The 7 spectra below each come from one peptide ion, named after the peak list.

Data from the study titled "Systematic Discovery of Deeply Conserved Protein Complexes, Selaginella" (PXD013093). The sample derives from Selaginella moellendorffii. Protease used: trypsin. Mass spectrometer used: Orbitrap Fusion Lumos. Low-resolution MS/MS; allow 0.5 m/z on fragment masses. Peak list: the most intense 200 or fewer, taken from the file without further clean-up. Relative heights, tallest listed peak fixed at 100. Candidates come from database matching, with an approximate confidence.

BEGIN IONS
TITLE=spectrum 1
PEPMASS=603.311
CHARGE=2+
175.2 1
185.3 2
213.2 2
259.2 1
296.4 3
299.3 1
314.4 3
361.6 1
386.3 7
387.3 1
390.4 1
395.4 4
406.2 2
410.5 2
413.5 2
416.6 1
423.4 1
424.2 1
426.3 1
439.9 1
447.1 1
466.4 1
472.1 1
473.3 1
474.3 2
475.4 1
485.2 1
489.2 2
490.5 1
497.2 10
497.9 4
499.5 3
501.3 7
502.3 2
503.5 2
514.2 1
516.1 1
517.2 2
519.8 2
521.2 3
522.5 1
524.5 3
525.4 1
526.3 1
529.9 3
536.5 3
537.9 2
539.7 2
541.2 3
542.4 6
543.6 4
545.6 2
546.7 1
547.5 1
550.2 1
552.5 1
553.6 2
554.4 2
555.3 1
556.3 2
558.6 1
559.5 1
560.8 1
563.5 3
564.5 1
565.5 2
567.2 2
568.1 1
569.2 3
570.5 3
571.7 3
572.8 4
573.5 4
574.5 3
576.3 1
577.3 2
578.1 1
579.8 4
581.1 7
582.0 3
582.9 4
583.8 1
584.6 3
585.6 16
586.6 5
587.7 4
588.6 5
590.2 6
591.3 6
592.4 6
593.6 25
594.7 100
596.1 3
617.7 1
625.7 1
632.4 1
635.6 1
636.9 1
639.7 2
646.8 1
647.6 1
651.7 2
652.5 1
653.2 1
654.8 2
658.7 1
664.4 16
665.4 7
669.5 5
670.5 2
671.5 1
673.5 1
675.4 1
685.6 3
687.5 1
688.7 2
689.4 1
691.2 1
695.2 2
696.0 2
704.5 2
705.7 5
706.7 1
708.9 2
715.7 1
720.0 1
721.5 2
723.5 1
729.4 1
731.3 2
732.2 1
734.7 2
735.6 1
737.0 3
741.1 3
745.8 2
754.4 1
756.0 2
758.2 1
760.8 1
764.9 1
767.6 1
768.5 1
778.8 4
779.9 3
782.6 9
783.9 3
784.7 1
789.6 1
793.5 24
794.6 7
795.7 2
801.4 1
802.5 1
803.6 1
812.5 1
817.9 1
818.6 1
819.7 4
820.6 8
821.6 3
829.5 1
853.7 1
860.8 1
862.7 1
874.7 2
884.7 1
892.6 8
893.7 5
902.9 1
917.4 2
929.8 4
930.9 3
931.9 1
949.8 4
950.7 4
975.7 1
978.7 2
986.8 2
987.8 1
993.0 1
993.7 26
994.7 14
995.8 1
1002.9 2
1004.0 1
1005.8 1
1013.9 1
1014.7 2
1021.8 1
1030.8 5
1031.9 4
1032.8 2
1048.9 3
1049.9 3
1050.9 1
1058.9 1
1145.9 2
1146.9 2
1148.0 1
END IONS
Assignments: 594.7 prec-H2O^2, 993.7 y8, 793.5 y6, 664.4 y5, 994.7 y8 isotope, 497.2 y8^2, 820.6 b7, 892.6 y7, 794.6 y6 isotope, 386.3 y3, 501.3 y4, 665.4 y5 isotope, 542.4 b5, 893.7 y7 isotope, 395.4 b4-H2O, 524.5 b5-H2O, 821.6 b7 isotope, 296.4 b3-H2O, 314.4 b3, 213.2 b2, 502.3 y4 isotope, 387.3 y3 isotope, 525.4 b5-H2O isotope
Top candidate: IVTVEYDPNR
Reliability: 0.99
Backbone bonds with an ion: 6 of 9

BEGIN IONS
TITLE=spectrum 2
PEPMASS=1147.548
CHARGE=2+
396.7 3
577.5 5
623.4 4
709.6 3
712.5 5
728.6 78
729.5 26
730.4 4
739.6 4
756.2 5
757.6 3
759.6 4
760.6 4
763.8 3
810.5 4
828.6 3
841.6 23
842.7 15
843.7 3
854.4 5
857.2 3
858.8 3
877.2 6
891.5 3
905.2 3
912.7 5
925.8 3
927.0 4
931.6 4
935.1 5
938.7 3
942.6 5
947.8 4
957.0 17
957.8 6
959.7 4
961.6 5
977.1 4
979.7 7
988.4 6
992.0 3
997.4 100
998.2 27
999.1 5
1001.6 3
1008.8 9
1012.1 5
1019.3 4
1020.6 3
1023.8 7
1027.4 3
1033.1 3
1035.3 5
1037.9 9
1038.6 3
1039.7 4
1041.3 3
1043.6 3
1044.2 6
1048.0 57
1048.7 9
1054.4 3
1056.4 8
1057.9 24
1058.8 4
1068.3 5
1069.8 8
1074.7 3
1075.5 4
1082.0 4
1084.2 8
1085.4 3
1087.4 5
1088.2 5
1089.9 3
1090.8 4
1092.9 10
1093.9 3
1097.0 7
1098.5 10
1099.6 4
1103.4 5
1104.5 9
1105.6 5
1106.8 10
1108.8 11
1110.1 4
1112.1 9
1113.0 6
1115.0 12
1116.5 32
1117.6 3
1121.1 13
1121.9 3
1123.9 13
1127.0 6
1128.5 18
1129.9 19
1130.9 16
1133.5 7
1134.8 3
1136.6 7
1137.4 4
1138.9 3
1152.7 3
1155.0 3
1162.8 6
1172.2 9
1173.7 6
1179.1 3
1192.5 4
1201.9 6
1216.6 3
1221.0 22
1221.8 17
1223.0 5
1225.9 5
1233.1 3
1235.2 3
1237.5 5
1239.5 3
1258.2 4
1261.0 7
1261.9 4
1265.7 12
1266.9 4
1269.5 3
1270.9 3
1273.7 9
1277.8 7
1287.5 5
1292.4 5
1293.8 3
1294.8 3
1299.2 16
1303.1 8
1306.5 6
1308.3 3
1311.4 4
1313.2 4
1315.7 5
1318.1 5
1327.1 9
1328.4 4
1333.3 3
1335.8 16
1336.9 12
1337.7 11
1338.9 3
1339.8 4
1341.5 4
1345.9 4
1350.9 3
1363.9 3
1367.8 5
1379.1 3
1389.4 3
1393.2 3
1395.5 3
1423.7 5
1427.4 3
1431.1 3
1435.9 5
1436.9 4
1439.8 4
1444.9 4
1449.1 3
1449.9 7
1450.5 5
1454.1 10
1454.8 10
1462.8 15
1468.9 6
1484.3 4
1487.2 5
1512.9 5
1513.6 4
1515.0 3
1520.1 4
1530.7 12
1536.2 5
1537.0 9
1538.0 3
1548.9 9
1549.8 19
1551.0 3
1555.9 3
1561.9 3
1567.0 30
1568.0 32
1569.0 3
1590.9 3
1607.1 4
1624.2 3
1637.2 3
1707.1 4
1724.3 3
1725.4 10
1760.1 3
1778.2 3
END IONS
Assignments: 997.4 y18^2, 728.6 y6, 1048.0 y19^2, 1568.0 b15 isotope, 1567.0 b15, 729.5 y6 isotope, 1057.9 y9, 841.6 y7, 1221.0 y10, 957.0 y8, 1221.8 y10 isotope, 1335.8 y11, 842.7 y7 isotope, 1336.9 y11 isotope, 1548.9 b15-H2O, 957.8 y8 isotope, 1435.9 b14-H2O, 1058.8 y9 isotope, 959.7 b10, 1436.9 b14-H2O isotope, 759.6 b8, 1449.1 y12, 1074.7 b11, 1760.1 b17-H2O, 828.6 b9-H2O
Top candidate: AETPGDSTSLDYTDLPNTQIR
Reliability: 0.99
Backbone bonds with an ion: 10 of 20; Protein match: Acetyltransferase component of pyruvate dehydrogenase complex (SELMODRAFT_121442, D8RIN1); Residues: 205-225; Taxon: Selaginella moellendorffii

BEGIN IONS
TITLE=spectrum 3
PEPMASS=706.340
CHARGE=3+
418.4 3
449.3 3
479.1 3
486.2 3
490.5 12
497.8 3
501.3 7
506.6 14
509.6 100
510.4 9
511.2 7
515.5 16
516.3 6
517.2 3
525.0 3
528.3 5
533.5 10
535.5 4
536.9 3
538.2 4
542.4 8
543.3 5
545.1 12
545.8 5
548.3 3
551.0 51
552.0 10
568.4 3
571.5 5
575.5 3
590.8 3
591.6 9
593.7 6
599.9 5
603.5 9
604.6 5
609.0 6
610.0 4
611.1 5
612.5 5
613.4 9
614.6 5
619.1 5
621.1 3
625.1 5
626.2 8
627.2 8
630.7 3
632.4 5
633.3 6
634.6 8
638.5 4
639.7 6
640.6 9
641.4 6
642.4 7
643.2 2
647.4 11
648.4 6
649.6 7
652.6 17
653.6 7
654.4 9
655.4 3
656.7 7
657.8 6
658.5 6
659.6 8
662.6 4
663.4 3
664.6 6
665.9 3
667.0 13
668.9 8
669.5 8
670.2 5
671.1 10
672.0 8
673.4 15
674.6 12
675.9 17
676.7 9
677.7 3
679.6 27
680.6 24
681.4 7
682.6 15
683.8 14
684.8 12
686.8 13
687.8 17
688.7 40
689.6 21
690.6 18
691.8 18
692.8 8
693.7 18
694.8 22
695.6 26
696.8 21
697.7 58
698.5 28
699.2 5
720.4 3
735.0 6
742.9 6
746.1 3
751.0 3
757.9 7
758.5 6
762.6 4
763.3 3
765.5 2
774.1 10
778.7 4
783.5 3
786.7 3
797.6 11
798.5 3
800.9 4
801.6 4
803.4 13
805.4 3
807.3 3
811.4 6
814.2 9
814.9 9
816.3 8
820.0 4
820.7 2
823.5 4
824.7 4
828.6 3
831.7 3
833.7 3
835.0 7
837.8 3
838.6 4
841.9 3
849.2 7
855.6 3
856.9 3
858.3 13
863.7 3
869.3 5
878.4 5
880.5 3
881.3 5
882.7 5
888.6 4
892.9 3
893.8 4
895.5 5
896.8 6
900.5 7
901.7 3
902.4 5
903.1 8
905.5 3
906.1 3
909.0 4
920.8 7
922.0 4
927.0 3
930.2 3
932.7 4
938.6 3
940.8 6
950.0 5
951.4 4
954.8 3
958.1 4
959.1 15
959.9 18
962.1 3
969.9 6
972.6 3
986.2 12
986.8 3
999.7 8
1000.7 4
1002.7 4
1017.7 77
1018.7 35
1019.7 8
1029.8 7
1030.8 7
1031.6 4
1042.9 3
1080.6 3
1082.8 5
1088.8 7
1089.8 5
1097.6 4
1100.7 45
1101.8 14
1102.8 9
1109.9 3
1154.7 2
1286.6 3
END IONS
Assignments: 509.6 y9^2, 1017.7 y9, 551.0 b10^2, 1100.7 b10, 1018.7 y9 isotope, 652.6 y12^2, 515.5 b9^2, 959.1 y17^2, 1101.8 b10 isotope, 858.3 b16^2, 490.5 y4, 545.1 y10^2, 986.2 b18^2, 774.1 y14^2, 814.2 b7 or b15^2, 603.5 y5
Top candidate: AELEKNESQAPSDDISQQK
Reliability: 0.99
Backbone bonds with an ion: 9 of 18; Protein match: 26S proteasome complex subunit SEM1 (SELMODRAFT_442197, D8RRH8); Residues: 66-84; Taxon: Selaginella moellendorffii

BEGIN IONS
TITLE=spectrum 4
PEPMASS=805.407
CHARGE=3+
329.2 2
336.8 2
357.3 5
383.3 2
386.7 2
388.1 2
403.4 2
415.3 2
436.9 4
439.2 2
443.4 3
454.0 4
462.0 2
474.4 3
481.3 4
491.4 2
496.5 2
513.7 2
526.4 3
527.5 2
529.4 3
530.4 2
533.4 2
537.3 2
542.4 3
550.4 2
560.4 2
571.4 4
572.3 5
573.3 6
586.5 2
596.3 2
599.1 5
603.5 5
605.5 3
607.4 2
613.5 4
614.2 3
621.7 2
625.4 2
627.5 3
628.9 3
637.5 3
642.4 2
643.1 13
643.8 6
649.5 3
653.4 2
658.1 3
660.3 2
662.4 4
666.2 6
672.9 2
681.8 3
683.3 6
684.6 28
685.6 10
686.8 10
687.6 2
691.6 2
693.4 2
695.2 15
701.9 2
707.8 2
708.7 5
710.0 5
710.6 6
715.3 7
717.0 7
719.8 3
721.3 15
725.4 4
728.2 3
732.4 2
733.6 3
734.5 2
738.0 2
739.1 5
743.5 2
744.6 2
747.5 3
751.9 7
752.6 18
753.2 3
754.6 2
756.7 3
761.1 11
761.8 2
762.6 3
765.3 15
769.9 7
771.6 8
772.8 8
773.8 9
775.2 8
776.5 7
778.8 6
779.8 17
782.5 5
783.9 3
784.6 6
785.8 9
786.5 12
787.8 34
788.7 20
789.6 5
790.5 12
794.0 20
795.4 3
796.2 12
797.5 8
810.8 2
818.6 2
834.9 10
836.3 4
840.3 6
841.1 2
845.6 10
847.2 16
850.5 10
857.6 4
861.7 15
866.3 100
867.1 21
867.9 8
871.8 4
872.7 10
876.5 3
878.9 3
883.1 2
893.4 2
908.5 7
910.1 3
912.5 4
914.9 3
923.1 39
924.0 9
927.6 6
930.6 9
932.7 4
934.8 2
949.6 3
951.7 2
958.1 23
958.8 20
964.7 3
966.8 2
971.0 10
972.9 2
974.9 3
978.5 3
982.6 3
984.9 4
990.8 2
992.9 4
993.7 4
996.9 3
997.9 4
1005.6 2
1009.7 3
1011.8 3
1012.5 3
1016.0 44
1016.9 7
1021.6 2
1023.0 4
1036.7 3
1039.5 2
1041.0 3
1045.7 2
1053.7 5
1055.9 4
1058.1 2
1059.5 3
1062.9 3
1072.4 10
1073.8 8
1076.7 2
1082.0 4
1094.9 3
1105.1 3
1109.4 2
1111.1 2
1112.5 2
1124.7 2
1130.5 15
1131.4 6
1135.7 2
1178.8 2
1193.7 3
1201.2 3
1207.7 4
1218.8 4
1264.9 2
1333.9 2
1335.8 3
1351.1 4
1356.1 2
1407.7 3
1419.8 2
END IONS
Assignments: 866.3 y15^2, 1016.0 y18^2, 958.1 y17^2, 1130.5 b11, 643.1 y11^2 or y5, 786.5 y21^3, 686.8 y12^2, 1072.4 y19^2, 797.5 b8, 1131.4 b11 isotope, 912.5 b9, 571.4 b6
Top candidate: GVDLDALLDMSNDALVELFHAR
Reliability: 0.99
Backbone bonds with an ion: 10 of 21; Protein match: 40S ribosomal protein S15 (SELMODRAFT_172403, D8RLJ5); Residues: 26-47; Taxon: Selaginella moellendorffii

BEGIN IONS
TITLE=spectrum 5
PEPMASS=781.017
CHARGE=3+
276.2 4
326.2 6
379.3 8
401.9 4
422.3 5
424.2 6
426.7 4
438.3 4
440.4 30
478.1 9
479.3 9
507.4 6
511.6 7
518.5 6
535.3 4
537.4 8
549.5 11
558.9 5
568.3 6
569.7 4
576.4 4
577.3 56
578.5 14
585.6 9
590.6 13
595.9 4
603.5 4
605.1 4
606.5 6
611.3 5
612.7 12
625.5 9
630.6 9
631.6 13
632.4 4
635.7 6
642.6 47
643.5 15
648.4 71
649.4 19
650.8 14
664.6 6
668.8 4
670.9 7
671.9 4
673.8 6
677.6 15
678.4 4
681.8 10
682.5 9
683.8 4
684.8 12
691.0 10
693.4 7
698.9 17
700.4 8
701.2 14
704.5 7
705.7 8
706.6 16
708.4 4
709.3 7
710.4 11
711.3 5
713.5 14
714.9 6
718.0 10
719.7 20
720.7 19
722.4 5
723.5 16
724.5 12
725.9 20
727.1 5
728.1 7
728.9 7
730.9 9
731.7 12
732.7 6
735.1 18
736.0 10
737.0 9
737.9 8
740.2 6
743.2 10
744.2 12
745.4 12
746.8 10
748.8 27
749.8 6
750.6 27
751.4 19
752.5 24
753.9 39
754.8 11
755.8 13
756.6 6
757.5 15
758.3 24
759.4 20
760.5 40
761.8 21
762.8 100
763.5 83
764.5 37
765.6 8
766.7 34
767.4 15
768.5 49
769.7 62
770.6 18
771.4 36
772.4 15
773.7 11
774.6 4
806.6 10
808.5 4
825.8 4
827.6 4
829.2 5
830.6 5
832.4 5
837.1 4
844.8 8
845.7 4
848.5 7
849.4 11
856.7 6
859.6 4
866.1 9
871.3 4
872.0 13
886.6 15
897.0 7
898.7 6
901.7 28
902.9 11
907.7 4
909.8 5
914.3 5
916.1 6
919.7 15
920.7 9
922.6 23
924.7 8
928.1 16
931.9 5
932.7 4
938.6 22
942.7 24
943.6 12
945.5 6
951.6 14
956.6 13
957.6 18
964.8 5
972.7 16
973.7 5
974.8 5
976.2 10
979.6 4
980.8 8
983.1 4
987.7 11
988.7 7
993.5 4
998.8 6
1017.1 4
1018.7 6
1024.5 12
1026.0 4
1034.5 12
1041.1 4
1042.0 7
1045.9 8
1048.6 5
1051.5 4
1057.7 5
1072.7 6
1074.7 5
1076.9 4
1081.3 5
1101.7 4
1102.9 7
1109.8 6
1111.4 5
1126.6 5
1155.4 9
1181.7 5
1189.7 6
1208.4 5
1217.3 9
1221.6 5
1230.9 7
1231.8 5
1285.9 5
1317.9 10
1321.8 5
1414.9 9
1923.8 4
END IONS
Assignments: 763.5 y16^2, 642.6 b13-H2O^2, 440.4 y4, 957.6 b9, 723.5 y7-H2O, 951.6 b19^2, 744.2 b6
Top candidate: EQNEENAAAGEGTQGNETAPAPR
Reliability: 0.90
Backbone bonds with an ion: 4 of 22; Protein match: Agenet domain-containing protein (SELMODRAFT_415212, D8RVD7); Residues: 838-860; Taxon: Selaginella moellendorffii

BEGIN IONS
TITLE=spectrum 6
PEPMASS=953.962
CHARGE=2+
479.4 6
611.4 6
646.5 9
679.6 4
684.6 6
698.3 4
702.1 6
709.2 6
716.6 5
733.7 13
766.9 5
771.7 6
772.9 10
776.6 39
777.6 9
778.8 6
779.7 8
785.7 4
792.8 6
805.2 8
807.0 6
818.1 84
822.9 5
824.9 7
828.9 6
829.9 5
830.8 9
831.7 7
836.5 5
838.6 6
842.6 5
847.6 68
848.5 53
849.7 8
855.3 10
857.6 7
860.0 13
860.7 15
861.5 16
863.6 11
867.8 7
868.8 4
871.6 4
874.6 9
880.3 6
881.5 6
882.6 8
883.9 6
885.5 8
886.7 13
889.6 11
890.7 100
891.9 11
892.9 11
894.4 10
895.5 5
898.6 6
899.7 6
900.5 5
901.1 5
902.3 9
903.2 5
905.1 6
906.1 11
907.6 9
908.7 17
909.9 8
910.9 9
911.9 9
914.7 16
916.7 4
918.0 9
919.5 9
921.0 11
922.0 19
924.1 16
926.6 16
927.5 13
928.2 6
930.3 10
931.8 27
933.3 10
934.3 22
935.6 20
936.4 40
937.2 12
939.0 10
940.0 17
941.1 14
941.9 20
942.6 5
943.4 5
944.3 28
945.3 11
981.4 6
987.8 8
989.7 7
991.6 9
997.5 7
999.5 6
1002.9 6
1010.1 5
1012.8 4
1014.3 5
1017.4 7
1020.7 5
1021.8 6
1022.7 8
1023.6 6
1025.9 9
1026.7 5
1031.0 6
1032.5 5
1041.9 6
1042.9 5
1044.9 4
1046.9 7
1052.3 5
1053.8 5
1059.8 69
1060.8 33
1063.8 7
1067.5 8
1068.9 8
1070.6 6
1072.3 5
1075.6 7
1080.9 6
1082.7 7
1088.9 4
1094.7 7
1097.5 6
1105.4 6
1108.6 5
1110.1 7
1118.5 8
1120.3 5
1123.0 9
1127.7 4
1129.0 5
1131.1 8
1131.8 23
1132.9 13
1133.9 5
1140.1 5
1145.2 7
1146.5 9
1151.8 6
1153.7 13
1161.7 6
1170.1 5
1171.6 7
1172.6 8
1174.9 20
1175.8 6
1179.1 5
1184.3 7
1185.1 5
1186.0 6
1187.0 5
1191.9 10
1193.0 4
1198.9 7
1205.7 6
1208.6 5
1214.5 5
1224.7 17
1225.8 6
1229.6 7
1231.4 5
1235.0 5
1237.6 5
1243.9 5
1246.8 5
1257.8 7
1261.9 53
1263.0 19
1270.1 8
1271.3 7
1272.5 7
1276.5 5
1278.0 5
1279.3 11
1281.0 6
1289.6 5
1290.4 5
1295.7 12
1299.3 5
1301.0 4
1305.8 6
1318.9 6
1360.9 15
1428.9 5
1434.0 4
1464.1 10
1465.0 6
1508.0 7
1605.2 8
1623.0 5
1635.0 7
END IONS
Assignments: 1059.8 y10, 1261.9 y12, 776.6 y8, 1060.8 y10 isotope, 1131.8 b10, 1174.9 y11, 1263.0 y12 isotope, 1360.9 y13, 1132.9 b10 isotope, 733.7 b7, 646.5 b6, 777.6 y8 isotope, 1508.0 y14, 1175.8 y11 isotope, 479.4 y5, 1623.0 y15, 716.6 b7-NH3, 1428.9 b13, 679.6 y7
Top candidate: GQVDFVSDPWPSISSSAK
Reliability: 0.90
Backbone bonds with an ion: 9 of 17

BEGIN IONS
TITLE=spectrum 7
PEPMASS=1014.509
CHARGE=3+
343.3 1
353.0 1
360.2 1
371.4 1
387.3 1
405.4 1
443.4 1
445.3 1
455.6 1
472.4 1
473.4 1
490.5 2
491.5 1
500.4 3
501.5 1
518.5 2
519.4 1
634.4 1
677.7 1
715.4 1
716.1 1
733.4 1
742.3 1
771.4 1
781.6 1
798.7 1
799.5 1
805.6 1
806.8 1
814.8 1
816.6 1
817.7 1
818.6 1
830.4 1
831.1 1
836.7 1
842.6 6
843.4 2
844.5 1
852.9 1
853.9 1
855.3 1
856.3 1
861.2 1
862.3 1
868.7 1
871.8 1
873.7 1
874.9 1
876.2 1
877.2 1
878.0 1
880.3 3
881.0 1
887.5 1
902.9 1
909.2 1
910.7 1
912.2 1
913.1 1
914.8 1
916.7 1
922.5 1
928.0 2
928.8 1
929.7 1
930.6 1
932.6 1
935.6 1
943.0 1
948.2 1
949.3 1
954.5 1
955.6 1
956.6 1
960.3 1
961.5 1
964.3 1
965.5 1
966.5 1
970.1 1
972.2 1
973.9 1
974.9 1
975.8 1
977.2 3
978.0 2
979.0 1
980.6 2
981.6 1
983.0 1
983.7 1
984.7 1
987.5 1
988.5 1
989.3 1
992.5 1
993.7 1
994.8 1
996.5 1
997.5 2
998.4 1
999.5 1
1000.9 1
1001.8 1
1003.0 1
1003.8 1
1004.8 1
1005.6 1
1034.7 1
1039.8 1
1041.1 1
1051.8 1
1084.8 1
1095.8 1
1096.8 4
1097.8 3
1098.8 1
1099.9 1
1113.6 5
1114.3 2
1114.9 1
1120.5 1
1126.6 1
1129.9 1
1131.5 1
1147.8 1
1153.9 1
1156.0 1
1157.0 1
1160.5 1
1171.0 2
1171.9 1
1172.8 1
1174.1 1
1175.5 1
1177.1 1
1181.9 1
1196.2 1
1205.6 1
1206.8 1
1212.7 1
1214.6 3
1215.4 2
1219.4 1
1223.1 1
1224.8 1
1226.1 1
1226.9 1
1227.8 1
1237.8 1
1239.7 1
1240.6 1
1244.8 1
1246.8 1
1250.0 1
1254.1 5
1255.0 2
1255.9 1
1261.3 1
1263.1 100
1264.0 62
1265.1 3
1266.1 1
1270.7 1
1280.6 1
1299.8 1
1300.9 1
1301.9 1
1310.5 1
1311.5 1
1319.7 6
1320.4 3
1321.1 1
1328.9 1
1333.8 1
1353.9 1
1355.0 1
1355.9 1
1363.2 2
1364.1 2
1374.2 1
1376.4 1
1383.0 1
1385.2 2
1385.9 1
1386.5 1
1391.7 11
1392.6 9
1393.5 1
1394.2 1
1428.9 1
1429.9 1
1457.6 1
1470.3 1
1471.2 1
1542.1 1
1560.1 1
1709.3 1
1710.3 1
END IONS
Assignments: 977.2 y28^3, 1385.2 b27^2, 518.5 b5
Top candidate: LFGSLPSDGTTAADLIEKEPAFFTGSDVR
Reliability: 0.90
Backbone bonds with an ion: 3 of 28; Protein match: mitochondrial processing peptidase (SELMODRAFT_146300, D8RE06); Residues: 260-288; Taxon: Selaginella moellendorffii